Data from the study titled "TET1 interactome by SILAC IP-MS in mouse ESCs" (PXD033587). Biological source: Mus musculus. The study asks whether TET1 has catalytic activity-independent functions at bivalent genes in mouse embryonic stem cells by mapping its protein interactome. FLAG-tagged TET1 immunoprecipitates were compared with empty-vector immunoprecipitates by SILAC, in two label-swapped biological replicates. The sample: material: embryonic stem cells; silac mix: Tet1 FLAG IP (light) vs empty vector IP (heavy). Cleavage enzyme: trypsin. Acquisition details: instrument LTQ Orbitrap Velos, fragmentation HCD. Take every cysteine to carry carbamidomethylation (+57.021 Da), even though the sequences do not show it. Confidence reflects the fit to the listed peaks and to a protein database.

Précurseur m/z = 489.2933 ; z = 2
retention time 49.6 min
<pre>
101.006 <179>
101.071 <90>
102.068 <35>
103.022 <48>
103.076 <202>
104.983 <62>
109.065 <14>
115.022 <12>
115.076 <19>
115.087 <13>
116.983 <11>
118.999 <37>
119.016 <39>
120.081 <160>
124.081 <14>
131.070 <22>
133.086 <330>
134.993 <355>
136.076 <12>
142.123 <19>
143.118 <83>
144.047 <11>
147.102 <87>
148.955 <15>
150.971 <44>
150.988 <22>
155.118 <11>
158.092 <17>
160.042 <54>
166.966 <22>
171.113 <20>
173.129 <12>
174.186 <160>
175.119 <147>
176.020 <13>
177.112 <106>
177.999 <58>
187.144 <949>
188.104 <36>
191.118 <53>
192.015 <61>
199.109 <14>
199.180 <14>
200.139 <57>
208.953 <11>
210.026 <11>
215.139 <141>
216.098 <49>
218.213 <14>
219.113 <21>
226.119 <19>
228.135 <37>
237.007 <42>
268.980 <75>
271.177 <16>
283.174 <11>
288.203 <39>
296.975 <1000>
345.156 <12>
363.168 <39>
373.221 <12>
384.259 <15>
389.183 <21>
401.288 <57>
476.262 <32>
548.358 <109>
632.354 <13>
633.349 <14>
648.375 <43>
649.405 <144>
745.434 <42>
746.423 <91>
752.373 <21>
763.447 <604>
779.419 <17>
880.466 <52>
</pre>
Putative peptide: TLNTFLLR
Estimated confidence: very strong, 99%
Mods: none
Chemical formula: C45H76N12O12
Calculated monoisotopic mass: 976.5706 Da
Error: +1.5 ppm
Matched intensity: 40%
From protein: Little elongation complex subunit 1 (Ice1, E9Q286)
Protein's organism: Mus musculus
Order taken from the database: T1-L2
Peak assignments: y1+ = 175.119, y2+ = 288.203, y3+ = 401.288, y4+ = 548.358, y5+ = 649.405, y6+ = 763.447, b2+ = 215.139, y1-NH3+ = 158.092, y2-NH3+ = 271.177, y3-NH3+ = 384.259, y6-H2O+ = 745.434, y6-NH3+ = 746.423, y6-H2O++ = 373.221, a2+ = 187.144, int NTF-H2O = 345.156, int NTF = 363.168, imm F = 120.081